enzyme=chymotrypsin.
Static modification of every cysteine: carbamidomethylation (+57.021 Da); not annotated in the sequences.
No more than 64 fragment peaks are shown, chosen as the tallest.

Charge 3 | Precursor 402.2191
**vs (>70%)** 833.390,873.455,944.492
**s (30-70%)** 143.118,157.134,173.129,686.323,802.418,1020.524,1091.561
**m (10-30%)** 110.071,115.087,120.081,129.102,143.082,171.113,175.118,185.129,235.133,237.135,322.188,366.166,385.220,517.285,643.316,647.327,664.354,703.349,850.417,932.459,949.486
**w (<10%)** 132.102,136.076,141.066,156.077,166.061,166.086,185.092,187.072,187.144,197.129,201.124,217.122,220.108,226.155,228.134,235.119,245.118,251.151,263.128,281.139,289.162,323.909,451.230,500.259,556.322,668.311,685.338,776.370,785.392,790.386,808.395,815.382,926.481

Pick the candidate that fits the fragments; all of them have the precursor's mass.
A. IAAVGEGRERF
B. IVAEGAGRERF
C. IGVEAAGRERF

Answer: A

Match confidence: firm, 99%
Fragment annotation: 833.390 y7-NH3, 1091.561 y10, 1020.524 y9, 157.134 a2, 185.129 b2, 647.327 y5-NH3, 664.354 y5, 850.417 y7, 932.459 y8-NH3, 949.486 y8, 120.081 imm F, 322.188 y2, 776.370 y6-NH3, 451.230 y3, 166.086 y1, 228.134 internal AVG